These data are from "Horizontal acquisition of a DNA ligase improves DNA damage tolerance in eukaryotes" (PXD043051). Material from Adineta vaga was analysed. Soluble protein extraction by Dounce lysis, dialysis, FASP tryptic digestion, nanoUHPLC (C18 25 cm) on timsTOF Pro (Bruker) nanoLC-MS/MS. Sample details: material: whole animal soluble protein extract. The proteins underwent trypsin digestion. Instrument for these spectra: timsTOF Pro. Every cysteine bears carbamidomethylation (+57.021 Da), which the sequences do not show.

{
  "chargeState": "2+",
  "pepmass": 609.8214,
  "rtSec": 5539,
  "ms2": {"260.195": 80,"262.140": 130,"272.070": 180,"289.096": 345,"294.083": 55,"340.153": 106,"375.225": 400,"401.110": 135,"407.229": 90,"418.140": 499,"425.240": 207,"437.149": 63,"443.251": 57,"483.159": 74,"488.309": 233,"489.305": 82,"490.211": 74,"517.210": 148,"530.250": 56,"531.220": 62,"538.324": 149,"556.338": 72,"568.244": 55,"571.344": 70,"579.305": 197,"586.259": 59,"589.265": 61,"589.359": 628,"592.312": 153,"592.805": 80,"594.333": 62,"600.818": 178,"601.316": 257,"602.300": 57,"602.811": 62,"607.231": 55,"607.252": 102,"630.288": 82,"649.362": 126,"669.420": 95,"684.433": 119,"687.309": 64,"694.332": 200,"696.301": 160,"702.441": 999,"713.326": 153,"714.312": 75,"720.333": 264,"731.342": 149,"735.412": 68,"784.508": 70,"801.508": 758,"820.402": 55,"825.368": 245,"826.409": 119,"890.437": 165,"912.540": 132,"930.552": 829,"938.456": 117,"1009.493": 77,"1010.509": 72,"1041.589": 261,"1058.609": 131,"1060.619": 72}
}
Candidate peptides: {"CQEVLTLLDK": 0.99}
Formula: C52H91N13O18S; Bonds covered: 8 of 9; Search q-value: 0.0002; Peptide ends: one end was not made by the enzyme; Residues whose order the peaks leave open: D9-K10
Identified fragments: 262.140 y2, 375.225 y3, 488.309 y4, 589.359 y5, 702.441 y6, 801.508 y7, 930.552 y8, 1058.609 y9, 289.096 b2, 418.140 b3, 517.210 b4, 630.288 b5, 731.342 b6, 571.344 y5-18, 684.433 y6-18, 912.540 y8-18, 1041.589 y9-17, 272.070 b2-17, 401.110 b3-17, 713.326 b6-18, 714.312 b6-17, 826.409 b7-18, 602.300 a5, 600.818 p-18^2, 601.316 p-17^2, 443.251 internal EVLT